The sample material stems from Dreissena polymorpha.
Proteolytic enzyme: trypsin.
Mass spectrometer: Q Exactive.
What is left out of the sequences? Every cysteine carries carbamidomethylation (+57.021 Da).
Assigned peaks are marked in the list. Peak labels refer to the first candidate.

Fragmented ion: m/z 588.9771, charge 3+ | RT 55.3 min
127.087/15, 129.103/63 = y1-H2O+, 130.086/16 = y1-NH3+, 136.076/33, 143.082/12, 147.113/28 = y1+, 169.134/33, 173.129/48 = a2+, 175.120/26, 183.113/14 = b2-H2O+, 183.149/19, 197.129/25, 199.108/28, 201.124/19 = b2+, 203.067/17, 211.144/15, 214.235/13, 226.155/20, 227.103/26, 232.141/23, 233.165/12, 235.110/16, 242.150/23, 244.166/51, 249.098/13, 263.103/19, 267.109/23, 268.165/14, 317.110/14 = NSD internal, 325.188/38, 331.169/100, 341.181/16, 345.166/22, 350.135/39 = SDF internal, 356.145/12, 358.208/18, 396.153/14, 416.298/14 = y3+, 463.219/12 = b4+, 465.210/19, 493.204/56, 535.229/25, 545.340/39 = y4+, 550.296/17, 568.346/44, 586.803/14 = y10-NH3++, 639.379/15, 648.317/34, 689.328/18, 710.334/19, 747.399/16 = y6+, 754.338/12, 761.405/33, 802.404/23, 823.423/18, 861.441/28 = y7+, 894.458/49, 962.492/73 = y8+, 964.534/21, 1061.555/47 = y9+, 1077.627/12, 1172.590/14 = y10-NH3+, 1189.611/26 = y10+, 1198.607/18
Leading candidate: ISDFLQVTNSDERLK
ID confidence: 99%
Next best: none
Theoretical neutral mass: 1763.9054 Da; Share of listed intensity explained: 32%; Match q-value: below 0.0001; From protein: Sulfotransferase domain-containing protein (DPMN_154542, A0A9D4J975); Measured neutral mass: 1763.909 Da; Order not shown by the fragments: I1-S2, D3-F4, S10-D11, R13-L14